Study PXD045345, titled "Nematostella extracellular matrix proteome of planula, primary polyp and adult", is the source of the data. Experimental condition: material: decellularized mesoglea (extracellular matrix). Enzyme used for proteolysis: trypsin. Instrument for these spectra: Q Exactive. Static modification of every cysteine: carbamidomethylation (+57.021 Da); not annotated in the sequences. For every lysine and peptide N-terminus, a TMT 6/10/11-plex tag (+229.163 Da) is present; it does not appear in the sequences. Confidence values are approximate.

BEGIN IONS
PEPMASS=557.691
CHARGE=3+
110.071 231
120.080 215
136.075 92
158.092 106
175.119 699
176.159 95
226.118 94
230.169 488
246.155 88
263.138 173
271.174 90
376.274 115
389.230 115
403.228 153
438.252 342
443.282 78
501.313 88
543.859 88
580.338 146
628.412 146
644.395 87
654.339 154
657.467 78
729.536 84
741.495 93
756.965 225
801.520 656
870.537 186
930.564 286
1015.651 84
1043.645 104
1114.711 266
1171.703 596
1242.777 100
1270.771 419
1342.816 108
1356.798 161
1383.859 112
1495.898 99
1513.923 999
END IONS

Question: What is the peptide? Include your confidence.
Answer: VKDEIAGVILR
Probability: 0.99

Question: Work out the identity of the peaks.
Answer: 158.09 y1-NH3 | 175.12 y1 | 230.17 whole tag | 271.17 y2-NH3 | 628.41 y6 | 741.50 y7 | 801.52 b3 | 870.54 y8 | 930.56 b4 | 1015.65 a5 | 1043.65 b5 | 1171.70 b7 | 1242.78 a8 | 1270.77 b8 | 1342.82 y10 | 1383.86 b9

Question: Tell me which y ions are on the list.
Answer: y1, y6, y7, y8 and y10.